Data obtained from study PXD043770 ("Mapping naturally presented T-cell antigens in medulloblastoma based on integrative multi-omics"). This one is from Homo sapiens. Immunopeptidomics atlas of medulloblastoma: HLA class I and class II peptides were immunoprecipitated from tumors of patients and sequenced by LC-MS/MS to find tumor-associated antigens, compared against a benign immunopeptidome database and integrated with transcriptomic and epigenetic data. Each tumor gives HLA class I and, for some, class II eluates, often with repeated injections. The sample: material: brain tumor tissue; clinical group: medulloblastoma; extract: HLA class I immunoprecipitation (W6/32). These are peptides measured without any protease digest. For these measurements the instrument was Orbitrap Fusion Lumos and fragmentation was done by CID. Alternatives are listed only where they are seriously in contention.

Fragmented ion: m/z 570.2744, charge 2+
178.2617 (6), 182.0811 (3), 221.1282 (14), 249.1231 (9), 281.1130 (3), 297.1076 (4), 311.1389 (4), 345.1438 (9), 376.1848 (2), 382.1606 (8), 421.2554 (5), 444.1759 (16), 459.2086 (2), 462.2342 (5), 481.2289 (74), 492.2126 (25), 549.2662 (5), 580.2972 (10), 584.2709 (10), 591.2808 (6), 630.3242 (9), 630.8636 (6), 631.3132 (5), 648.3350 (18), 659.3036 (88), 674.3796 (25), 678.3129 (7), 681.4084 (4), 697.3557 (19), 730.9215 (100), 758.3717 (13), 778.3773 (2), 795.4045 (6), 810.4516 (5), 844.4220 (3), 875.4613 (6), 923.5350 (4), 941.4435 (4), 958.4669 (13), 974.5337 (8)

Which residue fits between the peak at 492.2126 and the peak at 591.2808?
The interval measures 99.0682 and matches valine (V), residue mass 99.0684.

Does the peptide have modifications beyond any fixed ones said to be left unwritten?
The answer is no.

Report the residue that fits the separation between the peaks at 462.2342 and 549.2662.
Peak-to-peak difference 87.0320; matches serine (S), residue mass 87.0320.

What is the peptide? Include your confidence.
ALNYSVFYY
How sure: near certain, 99%

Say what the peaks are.
- y1, 182.0811
- y2, 345.1438
- y3, 492.2126
- y4, 591.2808
- y5, 678.3129
- b4, 462.2342
- b5, 549.2662
- b6, 648.3350
- b7, 795.4045
- b8, 958.4669
- b6-H2O, 630.3242
- b6-NH3, 631.3132
- b7-NH3, 778.3773
- b8-NH3, 941.4435
Probably co-isolated: SEIELFRVF, 2+, precursor 570.31. Ions: y3 421.2554, b4 459.2086, y5 681.4084, y6 810.4516, b7 875.4613, y7 923.5350, b8 974.5337